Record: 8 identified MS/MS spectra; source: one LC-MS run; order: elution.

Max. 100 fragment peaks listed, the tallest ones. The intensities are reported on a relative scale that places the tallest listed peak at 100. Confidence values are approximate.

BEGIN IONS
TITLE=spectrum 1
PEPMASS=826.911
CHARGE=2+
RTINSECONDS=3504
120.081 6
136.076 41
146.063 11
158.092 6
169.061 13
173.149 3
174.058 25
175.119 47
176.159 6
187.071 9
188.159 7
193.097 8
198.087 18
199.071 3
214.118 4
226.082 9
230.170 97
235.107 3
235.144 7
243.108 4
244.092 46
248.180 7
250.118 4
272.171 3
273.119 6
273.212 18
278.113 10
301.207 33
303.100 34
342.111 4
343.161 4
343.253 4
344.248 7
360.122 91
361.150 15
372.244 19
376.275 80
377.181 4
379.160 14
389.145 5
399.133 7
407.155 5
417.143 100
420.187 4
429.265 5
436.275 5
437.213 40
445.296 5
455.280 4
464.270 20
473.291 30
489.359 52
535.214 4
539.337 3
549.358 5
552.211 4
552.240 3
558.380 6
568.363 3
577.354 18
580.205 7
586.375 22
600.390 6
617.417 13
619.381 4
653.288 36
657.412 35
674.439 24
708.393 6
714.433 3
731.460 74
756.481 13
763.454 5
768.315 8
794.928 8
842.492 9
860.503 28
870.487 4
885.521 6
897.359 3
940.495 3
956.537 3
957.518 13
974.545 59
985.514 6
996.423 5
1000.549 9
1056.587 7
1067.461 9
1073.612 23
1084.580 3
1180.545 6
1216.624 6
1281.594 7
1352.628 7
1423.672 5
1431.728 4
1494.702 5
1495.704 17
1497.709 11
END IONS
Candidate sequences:
- [+42.0106]-MEGGYVNEGGQLK[+229.1629]	0.99
Chemical formula: C68[13C]4H114N17[15N]O24S | Protein's organism: Drosophila melanogaster
Peak annotations: 376.275 = y1 | 489.359 = y2 | 617.417 = y3 | 674.439 = y4 | 731.460 = y5 | 860.503 = y6 | 974.545 = y7 | 1073.612 = y8 | 174.058 = b1 | 303.100 = b2 | 360.122 = b3 | 417.143 = b4 | 580.205 = b5 | 600.390 = y3-17 | 657.412 = y4-17 | 714.433 = y5-17 | 842.492 = y6-18 | 956.537 = y7-18 | 957.518 = y7-17 | 1056.587 = y8-17 | 342.111 = b3-18 | 399.133 = b4-18 | 146.063 = a1 | 552.211 = a5 | 169.061 = internal EG-18 | 187.071 = internal EG | 214.118 = internal VN | 226.082 = internal NE-18 | 243.108 = internal GGQ | 244.092 = internal NE | 278.113 = internal GGY | 343.161 = internal VNE | 377.181 = internal YVN | 407.155 = internal EGGY | 136.076 = Imm-Y | 230.170 = cleaved tag
Probably mixed in: [+229.1629]-AATIAVEDTDFDR (2+, m/z 826.92): 175.119 = y1 | 372.244 = b2 | 437.213 = y3 | 473.291 = b3 | 552.240 = y4 | 586.375 = b4 | 653.288 = y5 | 756.481 = b6 | 768.315 = y6 | 885.521 = b7 | 897.359 = y7 | 996.423 = y8 | 1000.549 = b8 | 1067.461 = y9 | 1180.545 = y10 | 1216.624 = b10 | 1281.594 = y11 | 1352.628 = y12

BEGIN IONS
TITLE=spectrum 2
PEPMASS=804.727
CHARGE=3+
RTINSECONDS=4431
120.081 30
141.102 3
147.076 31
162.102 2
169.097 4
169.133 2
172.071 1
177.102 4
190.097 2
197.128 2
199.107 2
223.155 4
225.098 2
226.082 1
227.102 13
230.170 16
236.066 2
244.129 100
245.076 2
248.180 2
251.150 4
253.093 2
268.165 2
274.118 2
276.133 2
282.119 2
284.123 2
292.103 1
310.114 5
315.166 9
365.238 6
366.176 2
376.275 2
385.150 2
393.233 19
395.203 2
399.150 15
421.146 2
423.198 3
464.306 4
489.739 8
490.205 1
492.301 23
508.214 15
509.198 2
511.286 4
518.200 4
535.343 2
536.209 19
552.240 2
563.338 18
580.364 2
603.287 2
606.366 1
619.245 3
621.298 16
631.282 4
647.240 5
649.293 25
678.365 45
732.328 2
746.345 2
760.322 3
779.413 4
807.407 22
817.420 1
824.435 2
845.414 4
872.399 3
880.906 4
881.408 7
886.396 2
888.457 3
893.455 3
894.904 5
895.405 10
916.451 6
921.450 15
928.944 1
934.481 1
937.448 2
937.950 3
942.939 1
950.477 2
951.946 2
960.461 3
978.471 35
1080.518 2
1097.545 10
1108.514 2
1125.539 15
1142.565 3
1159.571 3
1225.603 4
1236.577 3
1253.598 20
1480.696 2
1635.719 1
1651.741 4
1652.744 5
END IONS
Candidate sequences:
- [+229.1629]-YVADENGFQPEGDHLPVAPQ	0.99
Chemical formula: C105[13C]4H159N26[15N]O35
Peak annotations: 147.076 = y1 | 244.129 = y2 | 315.166 = y3 | 511.286 = y5 | 1159.571 = y11 | 393.233 = b1 | 492.301 = b2 | 563.338 = b3 | 678.365 = b4 | 807.407 = b5 | 921.450 = b6 | 978.471 = b7 | 1125.539 = b8 | 1253.598 = b9 | 1651.741 = b13 | 894.904 = b14^2 | 227.102 = y2-17 | 916.451 = y9-17 | 960.461 = b7-18 | 1108.514 = b8-17 | 1236.577 = b9-17 | 886.396 = b14-17^2 | 942.939 = b15-17^2 | 365.238 = a1 | 464.306 = a2 | 535.343 = a3 | 779.413 = a5 | 893.455 = a6 | 950.477 = a7 | 1097.545 = a8 | 1225.603 = a9 | 141.102 = internal AP-28 | 169.097 = internal AP | 169.133 = internal PV-28 | 172.071 = internal NG | 197.128 = internal PV | 223.155 = internal HL-28 | 225.098 = internal DH-28 | 245.076 = internal DE | 251.150 = internal HL | 253.093 = internal DH | 268.165 = internal PVA | 276.133 = internal FQ | 284.123 = internal PEG | 310.114 = internal GDH | 366.176 = internal DHL | 399.150 = internal PEGD | 423.198 = internal GDHL | 536.209 = internal PEGDH | 649.293 = internal PEGDHL | 120.081 = Imm-F | 230.170 = cleaved tag | 895.405 = b14^2+i | 1652.744 = b13+i

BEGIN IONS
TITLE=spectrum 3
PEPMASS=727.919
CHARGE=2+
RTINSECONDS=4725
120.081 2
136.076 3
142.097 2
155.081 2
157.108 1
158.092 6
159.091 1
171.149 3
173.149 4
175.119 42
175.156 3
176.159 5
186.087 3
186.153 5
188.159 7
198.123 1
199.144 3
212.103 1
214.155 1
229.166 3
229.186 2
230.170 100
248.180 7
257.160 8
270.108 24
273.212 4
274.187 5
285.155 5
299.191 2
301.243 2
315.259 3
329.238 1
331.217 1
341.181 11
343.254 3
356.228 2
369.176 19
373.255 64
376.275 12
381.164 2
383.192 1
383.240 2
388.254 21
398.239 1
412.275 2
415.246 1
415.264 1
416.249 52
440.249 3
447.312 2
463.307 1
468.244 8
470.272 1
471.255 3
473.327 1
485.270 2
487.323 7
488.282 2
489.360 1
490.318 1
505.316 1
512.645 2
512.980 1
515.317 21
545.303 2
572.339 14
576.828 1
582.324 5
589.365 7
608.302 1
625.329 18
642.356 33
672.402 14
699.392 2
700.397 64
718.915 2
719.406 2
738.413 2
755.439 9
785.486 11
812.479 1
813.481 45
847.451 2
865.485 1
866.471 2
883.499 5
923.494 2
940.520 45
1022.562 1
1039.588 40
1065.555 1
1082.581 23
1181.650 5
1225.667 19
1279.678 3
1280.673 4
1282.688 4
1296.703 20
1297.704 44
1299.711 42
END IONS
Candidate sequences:
- [+229.1629]-WVGQIPGDVVR	0.99
Chemical formula: C64[13C]4H108N17[15N]O17 | Protein's organism: Drosophila melanogaster
Peak annotations: 175.119 = y1 | 274.187 = y2 | 373.255 = y3 | 488.282 = y4 | 545.303 = y5 | 642.356 = y6 | 755.439 = y7 | 883.499 = y8 | 940.520 = y9 | 1039.588 = y10 | 416.249 = b1 | 515.317 = b2 | 572.339 = b3 | 700.397 = b4 | 813.481 = b5 | 1082.581 = b8 | 1181.650 = b9 | 157.108 = y1-18 | 158.092 = y1-17 | 257.160 = y2-17 | 356.228 = y3-17 | 470.272 = y4-18 | 471.255 = y4-17 | 625.329 = y6-17 | 738.413 = y7-17 | 865.485 = y8-18 | 866.471 = y8-17 | 923.494 = y9-17 | 1022.562 = y10-17 | 1065.555 = b8-17 | 388.254 = a1 | 487.323 = a2 | 672.402 = a4 | 785.486 = a5 | 718.915 = precursor-18^2 | 719.406 = precursor-17^2 | 155.081 = internal PG | 171.149 = internal VV-28 | 186.087 = internal GQ | 199.144 = internal VV | 270.108 = internal PGD | 285.155 = internal VGQ | 369.176 = internal PGDV | 383.192 = internal IPGD | 398.239 = internal VGQI | 468.244 = internal PGDVV | 159.091 = Imm-W | 230.170 = cleaved tag

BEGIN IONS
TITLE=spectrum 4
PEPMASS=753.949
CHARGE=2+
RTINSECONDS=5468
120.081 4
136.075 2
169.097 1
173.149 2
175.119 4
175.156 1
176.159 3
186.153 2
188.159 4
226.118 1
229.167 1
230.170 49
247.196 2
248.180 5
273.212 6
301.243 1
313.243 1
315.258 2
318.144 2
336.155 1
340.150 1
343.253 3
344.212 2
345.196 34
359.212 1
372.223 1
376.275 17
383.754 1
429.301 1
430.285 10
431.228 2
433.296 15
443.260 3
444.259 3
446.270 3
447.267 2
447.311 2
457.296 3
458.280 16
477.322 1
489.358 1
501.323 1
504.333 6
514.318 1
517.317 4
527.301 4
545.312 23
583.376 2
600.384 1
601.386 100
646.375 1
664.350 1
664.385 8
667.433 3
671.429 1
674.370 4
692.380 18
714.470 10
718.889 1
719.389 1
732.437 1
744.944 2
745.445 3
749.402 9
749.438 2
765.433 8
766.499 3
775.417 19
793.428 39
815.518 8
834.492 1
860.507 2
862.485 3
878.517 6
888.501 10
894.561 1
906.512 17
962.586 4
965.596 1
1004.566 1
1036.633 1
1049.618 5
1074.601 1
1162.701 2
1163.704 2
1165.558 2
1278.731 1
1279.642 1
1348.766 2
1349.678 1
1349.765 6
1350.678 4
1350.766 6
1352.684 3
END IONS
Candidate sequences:
- [+229.1629]-DLSFTIPAGK[+229.1629]	0.99
Chemical formula: C64[13C]8H117N13[15N]2O19
Peak annotations: 376.275 = y1 | 433.296 = y2 | 504.333 = y3 | 601.386 = y4 | 714.470 = y5 | 815.518 = y6 | 962.586 = y7 | 1049.618 = y8 | 1162.701 = y9 | 345.196 = b1 | 458.280 = b2 | 545.312 = b3 | 692.380 = b4 | 793.428 = b5 | 906.512 = b6 | 1074.601 = b8 | 583.376 = y4-18 | 527.301 = b3-18 | 674.370 = b4-18 | 775.417 = b5-18 | 888.501 = b6-18 | 430.285 = a2 | 517.317 = a3 | 664.385 = a4 | 765.433 = a5 | 878.517 = a6 | 744.944 = precursor-18^2 | 169.097 = internal PA | 226.118 = internal PAG | 318.144 = internal SFT-18 | 336.155 = internal SFT | 120.081 = Imm-F | 230.170 = cleaved tag | 745.445 = precursor-18^2+i | 1163.704 = y9+i

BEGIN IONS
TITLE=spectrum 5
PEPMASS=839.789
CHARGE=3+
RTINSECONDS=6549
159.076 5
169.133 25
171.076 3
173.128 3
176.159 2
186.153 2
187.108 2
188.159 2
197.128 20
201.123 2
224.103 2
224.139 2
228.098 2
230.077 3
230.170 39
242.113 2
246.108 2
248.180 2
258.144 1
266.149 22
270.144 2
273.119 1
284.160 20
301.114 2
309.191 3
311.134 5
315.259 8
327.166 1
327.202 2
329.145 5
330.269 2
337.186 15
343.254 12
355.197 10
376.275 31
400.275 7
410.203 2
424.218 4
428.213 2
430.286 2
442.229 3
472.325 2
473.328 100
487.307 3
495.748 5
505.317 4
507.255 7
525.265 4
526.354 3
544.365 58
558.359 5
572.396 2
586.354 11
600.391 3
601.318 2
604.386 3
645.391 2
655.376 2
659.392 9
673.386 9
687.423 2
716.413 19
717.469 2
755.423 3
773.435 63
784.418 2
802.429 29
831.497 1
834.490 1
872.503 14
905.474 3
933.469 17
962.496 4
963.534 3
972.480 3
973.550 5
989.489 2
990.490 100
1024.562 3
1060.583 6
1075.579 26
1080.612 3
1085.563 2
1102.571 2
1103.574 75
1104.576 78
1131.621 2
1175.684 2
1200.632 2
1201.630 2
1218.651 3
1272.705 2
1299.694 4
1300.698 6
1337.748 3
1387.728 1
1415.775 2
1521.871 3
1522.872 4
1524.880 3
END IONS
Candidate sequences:
- [+229.1629]-IGWSEMGIPVSASTVGGDAPK[+229.1629]	0.99
Chemical formula: C106[13C]8H183N25[15N]2O34S | Protein's organism: Drosophila melanogaster
Peak annotations: 376.275 = y1 | 473.328 = y2 | 544.365 = y3 | 659.392 = y4 | 716.413 = y5 | 773.435 = y6 | 872.503 = y7 | 973.550 = y8 | 1060.583 = y9 | 1131.621 = y10 | 1218.651 = y11 | 343.254 = b1 | 400.275 = b2 | 586.354 = b3 | 673.386 = b4 | 802.429 = b5 | 933.469 = b6 | 990.490 = b7 | 1103.574 = b8 | 1200.632 = b9 | 1299.694 = b10 | 526.354 = y3-18 | 755.423 = y6-18 | 1201.630 = y11-17 | 601.318 = y11-17^2 | 1300.698 = y12-17 | 655.376 = b4-18 | 784.418 = b5-18 | 972.480 = b7-18 | 1085.563 = b8-18 | 315.259 = a1 | 558.359 = a3 | 645.391 = a4 | 905.474 = a6 | 962.496 = a7 | 1075.579 = a8 | 159.076 = internal SA | 169.133 = internal PV-28 | 173.128 = internal TV-28 | 187.108 = internal VS | 197.128 = internal PV | 201.123 = internal TV | 228.098 = internal SAS-18 | 230.077 = internal GGD | 246.108 = internal SAS | 258.144 = internal VSA | 266.149 = internal PVS-18 | 284.160 = internal PVS | 301.114 = internal GGDA | 329.145 = internal VGGD | 355.197 = internal PVSA | 442.229 = internal PVSAS | 230.170 = cleaved tag | 1104.576 = b8+i

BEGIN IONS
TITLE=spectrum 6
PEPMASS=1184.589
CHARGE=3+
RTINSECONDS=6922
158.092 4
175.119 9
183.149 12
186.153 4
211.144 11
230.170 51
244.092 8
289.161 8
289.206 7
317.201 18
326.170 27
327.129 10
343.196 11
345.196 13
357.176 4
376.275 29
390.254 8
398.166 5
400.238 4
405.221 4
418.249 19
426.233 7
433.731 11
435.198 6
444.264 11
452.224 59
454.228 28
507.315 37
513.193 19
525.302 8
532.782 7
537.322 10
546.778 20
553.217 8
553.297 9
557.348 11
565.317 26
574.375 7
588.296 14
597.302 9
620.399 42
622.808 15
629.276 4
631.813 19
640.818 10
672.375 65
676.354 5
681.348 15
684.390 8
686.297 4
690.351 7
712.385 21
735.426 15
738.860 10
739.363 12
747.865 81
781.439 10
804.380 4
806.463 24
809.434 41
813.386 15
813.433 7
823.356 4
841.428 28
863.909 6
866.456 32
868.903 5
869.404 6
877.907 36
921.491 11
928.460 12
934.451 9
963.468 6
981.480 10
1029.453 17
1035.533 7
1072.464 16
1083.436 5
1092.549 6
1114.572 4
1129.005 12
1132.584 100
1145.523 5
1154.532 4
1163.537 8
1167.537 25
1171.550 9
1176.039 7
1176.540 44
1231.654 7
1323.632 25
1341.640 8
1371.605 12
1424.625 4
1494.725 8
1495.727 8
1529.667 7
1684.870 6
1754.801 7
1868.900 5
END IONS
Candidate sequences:
- [+229.1629]-DVLDHGPETSVDMELPLDQVPNDADIMK[+229.1629]	0.99
Chemical formula: C147[13C]8H249N35[15N]2O53S2 | Protein's organism: Drosophila melanogaster
Peak annotations: 376.275 = y1 | 507.315 = y2 | 620.399 = y3 | 735.426 = y4 | 806.463 = y5 | 921.491 = y6 | 1035.533 = y7 | 1132.584 = y8 | 1231.654 = y9 | 1684.870 = y13 | 345.196 = b1 | 444.264 = b2 | 557.348 = b3 | 672.375 = b4 | 809.434 = b5 | 405.221 = b5^2 | 866.456 = b6 | 433.731 = b6^2 | 1092.549 = b8 | 546.778 = b8^2 | 597.302 = b9^2 | 640.818 = b10^2 | 690.351 = b11^2 | 1494.725 = b12 | 747.865 = b12^2 | 813.386 = b13^2 | 1754.801 = b14 | 877.907 = b14^2 | 934.451 = b15^2 | 1114.572 = y8-18 | 588.296 = b9-18^2 | 631.813 = b10-18^2 | 681.348 = b11-18^2 | 738.860 = b12-18^2 | 804.380 = b13-18^2 | 868.903 = b14-18^2 | 317.201 = a1 | 781.439 = a5 | 183.149 = internal LP-28 | 211.144 = internal LP | 244.092 = internal DQ | 326.170 = internal PLD | 327.129 = internal PND | 357.176 = internal LDQ | 398.166 = internal PNDA | 454.228 = internal PLDQ | 513.193 = internal PNDAD | 553.297 = internal PLDQV | 629.276 = internal PETSVD | 230.170 = cleaved tag | 739.363 = b12-18^2+i | 869.404 = b14-18^2+i | 1495.727 = b12+i

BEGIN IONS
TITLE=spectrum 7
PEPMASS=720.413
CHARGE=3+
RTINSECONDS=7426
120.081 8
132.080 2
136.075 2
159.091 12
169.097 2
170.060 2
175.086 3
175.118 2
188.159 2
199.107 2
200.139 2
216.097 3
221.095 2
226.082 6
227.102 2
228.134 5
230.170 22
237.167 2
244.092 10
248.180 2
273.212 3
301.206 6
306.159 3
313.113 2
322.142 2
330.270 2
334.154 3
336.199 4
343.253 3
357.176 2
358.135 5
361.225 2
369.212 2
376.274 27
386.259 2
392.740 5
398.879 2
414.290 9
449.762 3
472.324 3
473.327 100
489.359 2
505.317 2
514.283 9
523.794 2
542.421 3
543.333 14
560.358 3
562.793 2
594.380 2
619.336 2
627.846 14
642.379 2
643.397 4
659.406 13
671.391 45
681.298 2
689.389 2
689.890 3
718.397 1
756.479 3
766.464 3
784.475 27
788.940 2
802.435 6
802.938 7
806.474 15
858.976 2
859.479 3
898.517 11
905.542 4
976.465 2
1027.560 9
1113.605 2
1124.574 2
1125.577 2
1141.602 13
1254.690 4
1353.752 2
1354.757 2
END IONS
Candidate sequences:
- [+229.1629]-AIEQINENLVFWPK[+229.1629]	0.99
Chemical formula: C96[13C]8H161N21[15N]2O26 | Protein's organism: Drosophila melanogaster
Peak annotations: 376.274 = y1 | 473.327 = y2 | 237.167 = y2^2 | 659.406 = y3 | 806.474 = y4 | 905.542 = y5 | 301.206 = b1 | 414.290 = b2 | 543.333 = b3 | 671.391 = b4 | 784.475 = b5 | 898.517 = b6 | 1027.560 = b7 | 1141.602 = b8 | 1254.690 = b9 | 1353.752 = b10 | 642.379 = y3-17 | 766.464 = b5-18 | 1124.574 = b8-17 | 273.212 = a1 | 643.397 = a4 | 756.479 = a5 | 1113.605 = a8 | 200.139 = internal IN-28 | 216.097 = internal NE-28 | 226.082 = internal NE-18 | 228.134 = internal IN | 244.092 = internal NE | 306.159 = internal FW-28 | 334.154 = internal FW | 357.176 = internal INE | 358.135 = internal NEN | 120.081 = Imm-F | 159.091 = Imm-W | 230.170 = cleaved tag | 1125.577 = b8-17+i | 1354.757 = b10+i

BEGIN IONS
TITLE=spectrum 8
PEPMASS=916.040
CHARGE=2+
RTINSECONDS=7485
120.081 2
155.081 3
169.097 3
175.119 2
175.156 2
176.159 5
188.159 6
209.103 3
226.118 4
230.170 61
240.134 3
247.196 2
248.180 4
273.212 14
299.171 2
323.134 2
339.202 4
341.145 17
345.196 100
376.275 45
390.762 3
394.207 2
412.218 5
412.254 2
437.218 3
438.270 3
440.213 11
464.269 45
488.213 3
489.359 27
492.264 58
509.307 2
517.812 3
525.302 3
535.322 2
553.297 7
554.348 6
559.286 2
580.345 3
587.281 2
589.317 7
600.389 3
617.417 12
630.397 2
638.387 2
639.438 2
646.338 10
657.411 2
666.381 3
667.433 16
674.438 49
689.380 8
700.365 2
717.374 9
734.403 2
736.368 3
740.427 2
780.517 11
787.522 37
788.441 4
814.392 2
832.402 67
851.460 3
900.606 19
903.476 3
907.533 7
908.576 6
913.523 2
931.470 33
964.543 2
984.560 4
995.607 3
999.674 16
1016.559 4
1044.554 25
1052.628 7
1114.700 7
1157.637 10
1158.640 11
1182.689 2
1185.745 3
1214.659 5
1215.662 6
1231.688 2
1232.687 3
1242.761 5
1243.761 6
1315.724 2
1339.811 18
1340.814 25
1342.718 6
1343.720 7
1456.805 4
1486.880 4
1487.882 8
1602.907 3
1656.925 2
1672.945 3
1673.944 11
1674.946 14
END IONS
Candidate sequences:
- [+229.1629]-DFPGADVILGQLK[+229.1629]	0.99
Chemical formula: C79[13C]8H141N17[15N]2O23 | Protein's organism: Drosophila melanogaster
Peak annotations: 376.275 = y1 | 489.359 = y2 | 617.417 = y3 | 674.438 = y4 | 787.522 = y5 | 900.606 = y6 | 999.674 = y7 | 1114.700 = y8 | 1185.745 = y9 | 1242.761 = y10 | 1339.811 = y11 | 1486.880 = y12 | 345.196 = b1 | 492.264 = b2 | 589.317 = b3 | 646.338 = b4 | 717.374 = b5 | 832.402 = b6 | 931.470 = b7 | 1044.554 = b8 | 1157.637 = b9 | 1214.659 = b10 | 1342.718 = b11 | 600.389 = y3-17 | 657.411 = y4-17 | 814.392 = b6-18 | 464.269 = a2 | 689.380 = a5 | 903.476 = a7 | 1016.559 = a8 | 907.533 = precursor-17^2 | 155.081 = internal PG | 226.118 = internal PGA | 299.171 = internal LGQ | 341.145 = internal PGAD | 412.254 = internal ILGQ | 440.213 = internal PGADV | 553.297 = internal PGADVI | 120.081 = Imm-F | 230.170 = cleaved tag | 1158.640 = b9+i | 1215.662 = b10+i | 1243.761 = y10+i | 1340.814 = y11+i | 1343.720 = b11+i

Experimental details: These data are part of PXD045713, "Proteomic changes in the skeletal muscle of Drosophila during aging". The sample under study is from Drosophila melanogaster. The study asks how the skeletal muscle proteome of Drosophila changes with age, as part of work on the ubiquitin-conjugating enzyme UBE2D/eff in proteostasis. Thoraces from young (1-week) and old (8-week) male w1118 flies (5 biological replicates each) were TMT-labelled, pooled and fractionated, so every run holds all samples. Sample conditions: run type: fraction series; strain: w1118; material: thorax (skeletal muscle), male; mixed conditions: age 1 week and 8 weeks; fraction: 1. Peptides were produced with trypsin as the protease. Fragmentation: HCD; instrument: Orbitrap Fusion.